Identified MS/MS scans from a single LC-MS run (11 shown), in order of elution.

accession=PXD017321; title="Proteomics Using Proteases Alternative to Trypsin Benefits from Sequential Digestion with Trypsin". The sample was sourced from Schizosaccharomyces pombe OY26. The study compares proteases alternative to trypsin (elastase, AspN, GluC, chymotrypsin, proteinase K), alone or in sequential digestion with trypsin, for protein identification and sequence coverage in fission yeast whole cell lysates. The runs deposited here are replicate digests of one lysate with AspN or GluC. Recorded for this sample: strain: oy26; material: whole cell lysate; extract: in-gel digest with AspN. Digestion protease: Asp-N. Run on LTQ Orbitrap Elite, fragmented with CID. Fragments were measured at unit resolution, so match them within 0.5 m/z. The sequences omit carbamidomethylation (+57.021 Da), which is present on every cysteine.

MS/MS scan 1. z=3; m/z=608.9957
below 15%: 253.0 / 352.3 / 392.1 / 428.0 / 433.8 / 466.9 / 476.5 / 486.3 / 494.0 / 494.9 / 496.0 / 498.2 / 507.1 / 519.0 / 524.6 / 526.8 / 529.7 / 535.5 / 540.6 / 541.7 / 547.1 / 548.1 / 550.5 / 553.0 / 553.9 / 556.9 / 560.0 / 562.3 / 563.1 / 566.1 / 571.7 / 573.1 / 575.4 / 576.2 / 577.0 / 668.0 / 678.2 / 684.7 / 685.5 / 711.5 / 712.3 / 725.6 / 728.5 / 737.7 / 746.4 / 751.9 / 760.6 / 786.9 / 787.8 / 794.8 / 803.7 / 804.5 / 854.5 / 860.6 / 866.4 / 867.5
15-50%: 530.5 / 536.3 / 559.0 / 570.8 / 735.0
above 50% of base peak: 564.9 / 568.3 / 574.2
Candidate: DHVFRQAPKPKNTSIS [fairly confident]
Error: +0.6 ppm | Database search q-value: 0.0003 | Protein's organism: Schizosaccharomyces pombe
Fragment annotation:
  746.4 y7
  786.9 y14^2+
  570.8 y15^3+ +H
  253.0 b2 +DH
  854.5 b7
  428.0 b7^2+
  536.3 b14^3+
  574.2 b15^3+ +I

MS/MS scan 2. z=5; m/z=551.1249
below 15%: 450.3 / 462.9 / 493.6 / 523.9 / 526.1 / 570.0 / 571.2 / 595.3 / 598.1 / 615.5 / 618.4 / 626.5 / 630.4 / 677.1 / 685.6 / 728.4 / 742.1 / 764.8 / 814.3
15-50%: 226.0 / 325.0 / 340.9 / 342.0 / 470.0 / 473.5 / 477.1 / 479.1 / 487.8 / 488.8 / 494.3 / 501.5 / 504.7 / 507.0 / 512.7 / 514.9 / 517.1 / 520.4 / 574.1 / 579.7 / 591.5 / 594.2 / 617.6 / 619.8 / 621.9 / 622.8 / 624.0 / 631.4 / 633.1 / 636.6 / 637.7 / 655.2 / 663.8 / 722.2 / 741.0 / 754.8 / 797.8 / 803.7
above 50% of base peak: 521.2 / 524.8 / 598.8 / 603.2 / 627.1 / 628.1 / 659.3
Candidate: DKNLKVRVNNNGKISSKKGVNLPKT [fairly confident]
Error: +0.1 ppm | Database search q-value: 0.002 | Protein's organism: Schizosaccharomyces pombe
Fragment annotation:
  728.4 y7
  636.6 y12^2+
  591.5 b10^2+
  677.1 b12^2+ +NG
  741.0 b13^2+ +K
  797.8 b14^2+ +I

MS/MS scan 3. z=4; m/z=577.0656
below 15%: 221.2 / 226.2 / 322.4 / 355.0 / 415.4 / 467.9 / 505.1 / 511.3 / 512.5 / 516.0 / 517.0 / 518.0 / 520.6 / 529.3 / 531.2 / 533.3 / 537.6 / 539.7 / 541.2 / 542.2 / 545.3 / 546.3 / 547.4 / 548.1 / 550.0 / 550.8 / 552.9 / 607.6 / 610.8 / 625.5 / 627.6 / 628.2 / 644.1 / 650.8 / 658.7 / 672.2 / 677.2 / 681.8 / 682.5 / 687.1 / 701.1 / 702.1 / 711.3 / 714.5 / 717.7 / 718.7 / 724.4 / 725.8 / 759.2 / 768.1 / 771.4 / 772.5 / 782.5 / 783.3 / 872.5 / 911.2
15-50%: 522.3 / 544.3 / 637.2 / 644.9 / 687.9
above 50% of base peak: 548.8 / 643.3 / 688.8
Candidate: DKLQKEYKESLATKPREEI [confident]
Error: +0.3 ppm | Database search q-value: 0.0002 | Protein's organism: Schizosaccharomyces pombe
Fragment annotation:
  643.3 y5
  771.4 y6 +K
  872.5 y7 +T
  637.2 y11^2+
  701.1 y12^2+ +K
  782.5 y13^2+ +Y
  522.3 y13^3+
  650.8 y16^3+ +QKE
  768.1 b13^2+
  725.8 b18^3+
  226.2 b2-H2O
  724.4 b6-H2O

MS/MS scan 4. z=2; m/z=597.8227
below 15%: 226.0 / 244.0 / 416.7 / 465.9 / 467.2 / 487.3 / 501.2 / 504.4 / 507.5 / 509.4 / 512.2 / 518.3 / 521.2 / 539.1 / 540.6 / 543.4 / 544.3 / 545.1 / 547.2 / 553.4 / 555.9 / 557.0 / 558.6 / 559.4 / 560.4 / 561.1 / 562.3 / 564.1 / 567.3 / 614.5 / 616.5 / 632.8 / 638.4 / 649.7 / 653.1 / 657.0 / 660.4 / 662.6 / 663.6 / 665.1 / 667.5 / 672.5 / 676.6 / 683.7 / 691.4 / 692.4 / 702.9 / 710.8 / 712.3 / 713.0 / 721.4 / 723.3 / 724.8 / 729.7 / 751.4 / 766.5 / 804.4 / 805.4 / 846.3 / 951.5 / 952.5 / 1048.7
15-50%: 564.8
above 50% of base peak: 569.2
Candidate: DKFLSDKLTQ [fairly confident]
Error: +1.4 ppm | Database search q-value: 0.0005 | Protein's organism: Schizosaccharomyces pombe
Fragment annotation:
  691.4 y6
  804.4 y7 +L
  951.5 y8 +F
  244.0 b2 +DK
  504.4 b4 +FL
  1048.7 b9
  226.0 b2-H2O
  487.3 b4-NH3
  805.4 y7 13C
  952.5 y8 13C

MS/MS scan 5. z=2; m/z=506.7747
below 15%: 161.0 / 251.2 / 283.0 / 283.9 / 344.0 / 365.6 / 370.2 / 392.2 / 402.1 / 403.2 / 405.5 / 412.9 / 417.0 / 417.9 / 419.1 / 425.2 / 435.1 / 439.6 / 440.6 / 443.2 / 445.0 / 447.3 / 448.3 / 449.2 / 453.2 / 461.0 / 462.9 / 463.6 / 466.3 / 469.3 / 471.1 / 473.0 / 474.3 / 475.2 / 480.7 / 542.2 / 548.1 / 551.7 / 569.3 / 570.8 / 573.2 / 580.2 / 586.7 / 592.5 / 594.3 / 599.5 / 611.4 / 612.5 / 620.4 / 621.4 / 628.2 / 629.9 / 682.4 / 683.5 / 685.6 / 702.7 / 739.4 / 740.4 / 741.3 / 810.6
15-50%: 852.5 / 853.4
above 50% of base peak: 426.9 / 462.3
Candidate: DRPELAGIAA [fairly confident]
Error: -0.1 ppm | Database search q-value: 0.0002 | Protein's organism: Schizosaccharomyces pombe
Fragment annotation:
  161.0 y2 +AA
  402.1 y5 +AGI
  611.4 b5
  682.4 b6 +A
  739.4 b7 +G
  852.5 b8 +I
  426.9 b8^2+
  462.3 b9^2+ +A
  594.3 b5-NH3
  683.5 b6 13C
  740.4 b7 13C
  853.4 b8 13C

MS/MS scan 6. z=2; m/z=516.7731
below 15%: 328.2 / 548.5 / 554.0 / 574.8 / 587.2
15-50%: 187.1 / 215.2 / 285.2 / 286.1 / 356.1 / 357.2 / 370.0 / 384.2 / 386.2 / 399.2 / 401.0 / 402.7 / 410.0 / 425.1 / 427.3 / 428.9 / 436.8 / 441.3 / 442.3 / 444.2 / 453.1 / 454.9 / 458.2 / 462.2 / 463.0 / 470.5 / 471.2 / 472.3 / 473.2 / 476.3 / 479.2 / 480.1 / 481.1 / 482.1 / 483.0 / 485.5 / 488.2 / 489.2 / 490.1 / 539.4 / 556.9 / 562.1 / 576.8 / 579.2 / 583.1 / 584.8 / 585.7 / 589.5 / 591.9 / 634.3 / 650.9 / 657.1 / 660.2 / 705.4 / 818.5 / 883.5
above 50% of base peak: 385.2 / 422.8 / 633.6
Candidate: DVLANKLEM [fairly confident]
Error: -0.5 ppm | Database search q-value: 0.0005 | Protein's organism: Schizosaccharomyces pombe
Fragment annotation:
  705.4 y6
  818.5 y7 +L
  410.0 y7^2+
  215.2 b2 +DV
  328.2 b3 +L
  399.2 b4 +A
  883.5 b8
  187.1 a2

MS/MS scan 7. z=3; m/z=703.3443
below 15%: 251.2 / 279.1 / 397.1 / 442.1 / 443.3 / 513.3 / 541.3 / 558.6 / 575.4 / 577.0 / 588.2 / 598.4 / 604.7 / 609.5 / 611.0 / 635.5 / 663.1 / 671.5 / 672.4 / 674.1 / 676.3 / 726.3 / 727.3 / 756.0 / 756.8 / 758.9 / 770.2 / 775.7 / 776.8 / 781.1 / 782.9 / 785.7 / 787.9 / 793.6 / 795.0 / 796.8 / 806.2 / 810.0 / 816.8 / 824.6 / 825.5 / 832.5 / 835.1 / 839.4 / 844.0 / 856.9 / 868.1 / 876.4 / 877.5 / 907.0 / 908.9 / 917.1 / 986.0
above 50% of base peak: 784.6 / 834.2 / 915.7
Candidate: DYYVGGETATLEKYGLKSN [fairly confident]
Error: +0.0 ppm | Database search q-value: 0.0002 | Protein's organism: Schizosaccharomyces pombe
Fragment annotation:
  663.1 y12^2+
  756.0 y14^2+ +GE
  784.6 y15^2+ +G
  834.2 y16^2+ +V
  915.7 y17^2+ +Y
  611.0 y17^3+
  279.1 b2 +DY
  442.1 b3 +Y
  541.3 b4 +V
  251.2 a2
  443.3 b3 13C

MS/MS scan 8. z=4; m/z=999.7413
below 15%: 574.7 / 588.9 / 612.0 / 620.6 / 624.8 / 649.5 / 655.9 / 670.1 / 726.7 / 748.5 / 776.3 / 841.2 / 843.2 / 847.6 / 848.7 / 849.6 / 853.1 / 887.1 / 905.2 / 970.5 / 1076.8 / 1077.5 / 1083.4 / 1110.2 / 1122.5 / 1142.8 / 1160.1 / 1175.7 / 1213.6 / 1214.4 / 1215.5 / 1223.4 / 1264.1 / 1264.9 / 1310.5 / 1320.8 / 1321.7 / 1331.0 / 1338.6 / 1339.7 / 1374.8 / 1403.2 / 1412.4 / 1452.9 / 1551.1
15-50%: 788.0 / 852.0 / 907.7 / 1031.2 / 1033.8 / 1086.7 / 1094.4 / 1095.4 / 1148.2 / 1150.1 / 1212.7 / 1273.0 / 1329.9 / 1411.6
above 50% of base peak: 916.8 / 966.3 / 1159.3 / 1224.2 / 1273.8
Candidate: DLHGILVVEQAYIVEEQEVEEPVETSPEEEAEKKT [fairly confident]
Error: -1.5 ppm | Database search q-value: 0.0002 | Protein's organism: Schizosaccharomyces pombe
Fragment annotation:
  624.8 y11^2+
  852.0 y15^2+
  916.8 y16^2+ +E
  966.3 y17^2+ +V
  1094.4 y19^2+ +QE
  1159.3 y20^2+ +E
  1223.4 y21^2+ +E
  1273.0 y22^2+ +V
  1329.9 y23^2+ +I
  1411.6 y24^2+ +Y
  649.5 b6
  748.5 b7 +V
  847.6 b8 +V
  1175.7 b11 +EQA
  1338.6 b12 +Y
  670.1 b12^2+
  726.7 b13^2+ +I
  1551.1 b14 +V
  905.2 b16^2+ +EE
  1033.8 b18^2+ +QE
  1083.4 b19^2+ +V
  1310.5 b23^2+
  1374.8 b24^2+ +E
  1150.1 y20-H2O^2+
  1264.1 y22-H2O^2+

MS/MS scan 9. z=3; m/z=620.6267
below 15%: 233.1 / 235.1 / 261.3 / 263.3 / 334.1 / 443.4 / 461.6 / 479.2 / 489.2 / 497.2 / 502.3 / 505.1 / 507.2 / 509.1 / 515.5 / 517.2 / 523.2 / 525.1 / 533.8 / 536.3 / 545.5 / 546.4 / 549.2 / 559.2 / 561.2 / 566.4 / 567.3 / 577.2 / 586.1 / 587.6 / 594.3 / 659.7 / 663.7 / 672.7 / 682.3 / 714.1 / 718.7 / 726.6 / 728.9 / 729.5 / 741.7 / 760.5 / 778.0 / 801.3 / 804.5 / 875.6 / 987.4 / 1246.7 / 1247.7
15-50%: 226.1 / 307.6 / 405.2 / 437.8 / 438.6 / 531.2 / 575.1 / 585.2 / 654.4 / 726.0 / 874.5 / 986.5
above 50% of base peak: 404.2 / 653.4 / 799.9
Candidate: DFFSGVFGEPYPLPKC [confident]
Error: -0.9 ppm | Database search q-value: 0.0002 | Protein's organism: Schizosaccharomyces pombe
Fragment annotation:
  404.2 y3 +PKC
  517.2 y4 +L
  874.5 y7 +PYP
  437.8 y7^2+
  502.3 y8^2+ +E
  531.2 y9^2+ +G
  682.3 y12^2+ +GVF
  726.0 y13^2+ +S
  263.3 b2 +DF
  497.2 b4 +FS
  653.4 b6 +GV
  986.5 b9 +FGE
  1246.7 b11 +PY
  672.7 b12^2+ +P
  728.9 b13^2+ +L
  760.5 y6-NH3
  479.2 b4-H2O
  536.3 b5-H2O
  235.1 a2
  307.6 y5^2+ or y2
  405.2 y3 13C
  654.4 b6 13C
  875.6 y7 13C
  987.4 b9 13C
  1247.7 b11 13C

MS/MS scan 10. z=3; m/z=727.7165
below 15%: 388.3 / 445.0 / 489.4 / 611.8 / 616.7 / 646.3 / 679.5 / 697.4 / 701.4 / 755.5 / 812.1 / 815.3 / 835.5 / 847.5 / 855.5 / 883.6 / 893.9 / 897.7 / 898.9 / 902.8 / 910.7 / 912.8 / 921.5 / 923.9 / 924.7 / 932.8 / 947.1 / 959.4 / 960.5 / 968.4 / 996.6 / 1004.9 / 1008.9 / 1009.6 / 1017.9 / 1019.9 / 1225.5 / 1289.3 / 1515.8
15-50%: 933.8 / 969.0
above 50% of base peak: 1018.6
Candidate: DEYLKWAIDAFRLATAAVQ [fairly confident]
Error: +0.5 ppm | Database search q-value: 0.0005 | Protein's organism: Schizosaccharomyces pombe
Fragment annotation:
  897.7 b15^2+
  968.4 b17^2+ +AA
  1017.9 b18^2+ +V
  1008.9 b18-H2O^2+

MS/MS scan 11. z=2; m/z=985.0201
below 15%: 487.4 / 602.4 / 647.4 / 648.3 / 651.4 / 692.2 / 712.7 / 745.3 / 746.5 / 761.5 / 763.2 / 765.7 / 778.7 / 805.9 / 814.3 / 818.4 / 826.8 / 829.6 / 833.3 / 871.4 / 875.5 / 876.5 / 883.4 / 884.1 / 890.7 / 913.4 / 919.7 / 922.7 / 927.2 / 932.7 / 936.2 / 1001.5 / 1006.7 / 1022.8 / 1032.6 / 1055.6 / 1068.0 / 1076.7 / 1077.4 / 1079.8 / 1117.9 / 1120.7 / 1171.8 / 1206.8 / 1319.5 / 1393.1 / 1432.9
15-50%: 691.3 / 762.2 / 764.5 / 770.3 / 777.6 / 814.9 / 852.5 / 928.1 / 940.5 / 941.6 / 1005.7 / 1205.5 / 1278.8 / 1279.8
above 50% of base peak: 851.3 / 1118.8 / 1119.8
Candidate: DILPVLLKLLCNQDEDA [confident]
Error: +0.9 ppm | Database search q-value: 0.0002 | Protein's organism: Schizosaccharomyces pombe
Fragment annotation:
  691.3 y6
  851.3 y7 +C
  1077.4 y9 +LL
  1205.5 y10 +K
  651.4 b6
  764.5 b7 +L
  1005.7 b9 +KL
  1118.8 b10 +L
  1278.8 b11 +C
  940.5 b16^2+
  833.3 y7-H2O
  765.7 b7 13C
  852.5 y7 13C
  1006.7 b9 13C
  1119.8 b10 13C
  1279.8 b11 13C